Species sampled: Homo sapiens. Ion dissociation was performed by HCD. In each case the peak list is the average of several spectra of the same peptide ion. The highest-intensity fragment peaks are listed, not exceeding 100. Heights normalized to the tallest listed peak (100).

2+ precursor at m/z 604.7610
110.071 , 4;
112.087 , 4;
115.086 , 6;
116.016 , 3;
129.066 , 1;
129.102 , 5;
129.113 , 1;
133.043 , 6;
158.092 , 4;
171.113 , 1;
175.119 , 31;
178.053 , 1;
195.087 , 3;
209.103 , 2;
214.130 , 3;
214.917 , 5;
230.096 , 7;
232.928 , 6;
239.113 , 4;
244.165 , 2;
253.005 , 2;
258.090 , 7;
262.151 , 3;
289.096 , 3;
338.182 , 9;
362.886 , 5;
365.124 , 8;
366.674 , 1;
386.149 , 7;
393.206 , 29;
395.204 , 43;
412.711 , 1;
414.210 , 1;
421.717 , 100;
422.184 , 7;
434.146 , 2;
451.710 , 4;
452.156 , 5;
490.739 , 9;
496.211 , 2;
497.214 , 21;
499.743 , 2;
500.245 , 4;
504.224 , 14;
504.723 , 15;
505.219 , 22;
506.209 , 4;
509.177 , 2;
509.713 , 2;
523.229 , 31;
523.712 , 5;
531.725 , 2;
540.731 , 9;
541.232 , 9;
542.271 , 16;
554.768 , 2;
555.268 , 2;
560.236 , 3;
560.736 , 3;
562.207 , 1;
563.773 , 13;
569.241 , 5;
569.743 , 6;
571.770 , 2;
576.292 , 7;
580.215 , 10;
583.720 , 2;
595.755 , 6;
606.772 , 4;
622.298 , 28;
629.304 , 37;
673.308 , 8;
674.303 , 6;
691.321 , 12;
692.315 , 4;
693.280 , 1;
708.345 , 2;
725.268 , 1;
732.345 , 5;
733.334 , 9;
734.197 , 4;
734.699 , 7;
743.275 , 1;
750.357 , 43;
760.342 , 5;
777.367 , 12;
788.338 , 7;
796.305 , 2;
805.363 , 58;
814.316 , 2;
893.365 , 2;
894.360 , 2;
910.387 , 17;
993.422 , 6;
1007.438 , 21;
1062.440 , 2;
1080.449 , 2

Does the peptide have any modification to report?
Yes. To report: carbamidomethylation on C4 and carbamidomethylation on C8.

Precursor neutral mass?
First m/z − 1.00728, then × 2: 1207.507 Da.

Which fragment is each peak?
- y1, 175.119
- y2, 262.151
- y3, 422.184
- y4, 523.229
- y5, 622.298
- y6, 750.357
- y7, 910.387
- y8, 1007.438
- y8++, 504.224
- y1-NH3, 158.092
- y4-H2O, 505.219
- y6-H2O, 732.345
- y6-NH3, 733.334
- y6-H2O++, 366.674
- y7-NH3, 893.365
- precursor-H2O++, 595.755
- int. PC[Carbamidomethyl]Q, 386.149
- R-NH3 immonium, 112.087
- R immonium, 129.113
- C(cam) immonium, 133.043
- y8++ isotope, 504.723

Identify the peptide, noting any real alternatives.
SNPC[Carbamidomethyl]QVTC[Carbamidomethyl]SR (confidence 99%)

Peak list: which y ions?
y1, y2, y3, y4, y5, y6, y7 and y8.

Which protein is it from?
Keratin-associated protein 11-1 (KRTAP11-1, Q8IUC1), residues 78 to 87.

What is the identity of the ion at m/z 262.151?
The annotation at m/z 262.151 is y2, which stands for the last 2 residues (SR), charge 1+.